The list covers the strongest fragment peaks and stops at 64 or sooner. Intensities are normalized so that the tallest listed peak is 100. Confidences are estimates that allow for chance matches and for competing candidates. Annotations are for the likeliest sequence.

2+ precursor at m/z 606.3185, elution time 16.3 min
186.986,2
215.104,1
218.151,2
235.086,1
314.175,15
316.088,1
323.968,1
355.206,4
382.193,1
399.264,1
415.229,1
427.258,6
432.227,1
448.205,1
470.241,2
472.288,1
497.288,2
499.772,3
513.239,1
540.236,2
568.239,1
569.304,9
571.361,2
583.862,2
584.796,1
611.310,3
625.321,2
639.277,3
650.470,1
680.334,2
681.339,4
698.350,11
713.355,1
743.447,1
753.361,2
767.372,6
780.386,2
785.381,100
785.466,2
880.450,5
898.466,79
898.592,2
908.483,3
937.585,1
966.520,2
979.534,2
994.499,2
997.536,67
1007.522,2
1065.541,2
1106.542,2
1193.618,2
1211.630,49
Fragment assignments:
| m/z | ion |
|---|---|
| 218.151 | y2 |
| 355.206 | y3 |
| 470.241 | y4 |
| 569.304 | y5 |
| 698.350 | y6 |
| 785.381 | y7 |
| 898.466 | y8 |
| 997.536 | y9 |
| 215.104 | b2 |
| 314.175 | b3 |
| 427.258 | b4 |
| 994.499 | b9 |
| 1065.541 | b10 |
| 680.334 | y6-H2O |
| 767.372 | y7-H2O |
| 880.450 | y8-H2O |
| 979.534 | y9-H2O |
| 625.321 | b6-H2O |
| 399.264 | a4 |
| 1211.630 | precursor |
What it could be:
1) DVVLSEVDHAK	0.99
Modified residues: none | Monoisotopic mass: 1210.6194 Da | Precursor error: +2.5 ppm | Matched intensity: 86% | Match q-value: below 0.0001

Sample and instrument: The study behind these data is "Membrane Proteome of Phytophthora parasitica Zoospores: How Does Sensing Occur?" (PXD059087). The sample material stems from Phytophthora nicotianae. Conditions of this sample: material: zoospore flagella membrane fraction; time: zoospore stage; medium: V8 liquid medium, then 2% water agar for 7 days, zoospores released in water; extract: membrane-enriched (Mem-PER), SDS-PAGE gel band in-gel tryptic digest. Enzyme used for proteolysis: trypsin. Instrument of acquisition: timsTOF Pro.